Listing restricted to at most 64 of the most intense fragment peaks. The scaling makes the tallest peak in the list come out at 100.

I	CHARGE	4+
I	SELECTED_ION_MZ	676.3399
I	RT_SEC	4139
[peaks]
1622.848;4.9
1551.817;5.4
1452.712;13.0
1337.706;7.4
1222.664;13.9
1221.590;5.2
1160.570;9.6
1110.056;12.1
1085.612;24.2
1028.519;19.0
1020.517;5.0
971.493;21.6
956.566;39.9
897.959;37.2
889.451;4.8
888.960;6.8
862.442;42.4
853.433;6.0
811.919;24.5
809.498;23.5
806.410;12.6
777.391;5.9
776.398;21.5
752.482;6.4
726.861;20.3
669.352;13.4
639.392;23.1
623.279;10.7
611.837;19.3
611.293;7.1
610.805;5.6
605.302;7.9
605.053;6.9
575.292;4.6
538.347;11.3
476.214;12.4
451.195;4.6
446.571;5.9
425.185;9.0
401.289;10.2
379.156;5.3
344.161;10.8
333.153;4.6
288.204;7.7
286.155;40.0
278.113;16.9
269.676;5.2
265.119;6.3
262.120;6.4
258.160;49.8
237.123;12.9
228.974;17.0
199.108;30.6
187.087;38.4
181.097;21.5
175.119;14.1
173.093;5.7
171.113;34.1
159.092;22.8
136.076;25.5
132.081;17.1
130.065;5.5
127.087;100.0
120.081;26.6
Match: VWPTYNFATAVDDHEFGITHILR
Certainty: almost certain, 99%
Close rivals: none
PTMs: none; Elemental formula: C126H180N32O35; Calculated mass: 2701.3289 Da
Matched peaks: imm. F (120.081); imm. Y (136.076); imm. W (159.092); internal AV (171.113); internal AT (173.093); y1 (175.119); internal PT-H2O (181.097); internal PT (199.108); internal TY-CO (237.123); a2 (258.160); internal NF (262.120); internal TY (265.119); y4^2+ (269.676); internal YN (278.113); b2 (286.155); y2 (288.204); internal NFA (333.153); y3 (401.289); internal YNF (425.185); y11^3+ (446.571); internal PTYN (476.214); y4 (538.347); y15^3+ (575.292); y21^4+ (605.053); y21^4+ M+1 (605.302); y10^2+ (611.837); internal PTYNF (623.279); y5 (639.392); y11^2+ (669.352); y12^2+ (726.861); y6 (752.482); y13^2+ (776.398); y21^3+ (806.410); y7 (809.498); y14^2+ (811.919); y15-H2O^2+ (853.433); y15^2+ (862.442); y16-H2O^2+ (888.960); y16-NH3^2+ (889.451); y16^2+ (897.959); y8 (956.566); y17^2+ (971.493); y18^2+ (1028.519); y9 (1085.612); y19^2+ (1110.056); y20^2+ (1160.570); y10 (1222.664); y11 (1337.706); y12 (1452.712); y14 (1622.848)

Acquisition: The sample was digested using trypsin. Measured on Orbitrap Exploris 480 (HCD).